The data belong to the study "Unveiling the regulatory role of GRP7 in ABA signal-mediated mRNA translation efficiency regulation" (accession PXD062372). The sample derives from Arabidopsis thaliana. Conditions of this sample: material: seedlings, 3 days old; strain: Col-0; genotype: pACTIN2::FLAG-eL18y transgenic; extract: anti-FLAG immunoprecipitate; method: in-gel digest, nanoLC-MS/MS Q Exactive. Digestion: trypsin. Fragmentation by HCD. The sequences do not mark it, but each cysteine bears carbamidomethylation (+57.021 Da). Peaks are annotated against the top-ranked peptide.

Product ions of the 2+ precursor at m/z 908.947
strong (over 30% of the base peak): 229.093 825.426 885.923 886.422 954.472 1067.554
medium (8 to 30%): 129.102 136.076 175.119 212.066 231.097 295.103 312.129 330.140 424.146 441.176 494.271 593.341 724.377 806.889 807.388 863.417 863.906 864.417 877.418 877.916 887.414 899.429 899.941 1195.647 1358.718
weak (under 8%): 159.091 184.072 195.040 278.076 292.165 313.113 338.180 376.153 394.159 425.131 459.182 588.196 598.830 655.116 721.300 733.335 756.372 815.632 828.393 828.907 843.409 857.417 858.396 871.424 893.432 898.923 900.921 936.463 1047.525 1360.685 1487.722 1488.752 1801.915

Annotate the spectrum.
mz,ion
175.119,y1
338.180,y2
494.271,y4
593.341,y5
724.377,y6
825.426,y7
954.472,y8
1067.554,y9
1195.647,y10
1358.718,y11
229.093,b2
330.140,b3
459.182,b4
863.417,b7
936.463,y8-H2O
843.409,y14-NH3++
212.066,b2-NH3
312.129,b3-H2O
313.113,b3-NH3
441.176,b4-H2O
899.941,p-H2O++
231.097,TE internal
292.165,YK internal
394.159,TEY internal
136.076,imm(Y)

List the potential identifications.
NNTEYKLETMVGVYR
Match probability: 0.99